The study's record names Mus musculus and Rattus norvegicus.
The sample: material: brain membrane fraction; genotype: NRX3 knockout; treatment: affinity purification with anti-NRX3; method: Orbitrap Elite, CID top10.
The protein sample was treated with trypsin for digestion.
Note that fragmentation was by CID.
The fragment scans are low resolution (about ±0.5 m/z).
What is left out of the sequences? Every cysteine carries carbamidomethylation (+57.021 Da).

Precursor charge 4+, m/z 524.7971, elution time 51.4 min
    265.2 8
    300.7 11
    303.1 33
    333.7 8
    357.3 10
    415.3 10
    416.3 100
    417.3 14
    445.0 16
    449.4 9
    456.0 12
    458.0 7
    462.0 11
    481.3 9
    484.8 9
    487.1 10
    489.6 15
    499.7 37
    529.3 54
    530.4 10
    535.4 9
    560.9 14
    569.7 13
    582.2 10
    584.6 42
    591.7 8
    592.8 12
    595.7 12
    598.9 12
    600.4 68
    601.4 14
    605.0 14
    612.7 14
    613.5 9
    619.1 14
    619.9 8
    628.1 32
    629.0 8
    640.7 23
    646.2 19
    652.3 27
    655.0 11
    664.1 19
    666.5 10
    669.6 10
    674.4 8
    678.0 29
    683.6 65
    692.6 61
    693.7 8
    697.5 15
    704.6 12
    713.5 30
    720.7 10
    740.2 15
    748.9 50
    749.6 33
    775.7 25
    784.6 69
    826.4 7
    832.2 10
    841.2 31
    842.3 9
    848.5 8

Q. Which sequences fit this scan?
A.
1. AAVASVTPEKQATELALLQR (prob. 0.99)

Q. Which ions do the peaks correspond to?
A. 300.7 (y5^2+ or b7^2+) | 303.1 (y2) | 416.3 (y3) | 417.3 (y3 isotope) | 481.3 (b6-H2O) | 499.7 (y13^3+) | 529.3 (y4) | 530.4 (y4 isotope) | 600.4 (y5 or b7) | 628.1 (b13^2+) | 692.6 (b14^2+) | 697.5 (b8) | 713.5 (y6) | 748.9 (y13^2+ or b15^2+) | 784.6 (b16^2+) | 826.4 (b9) | 841.2 (b17^2+)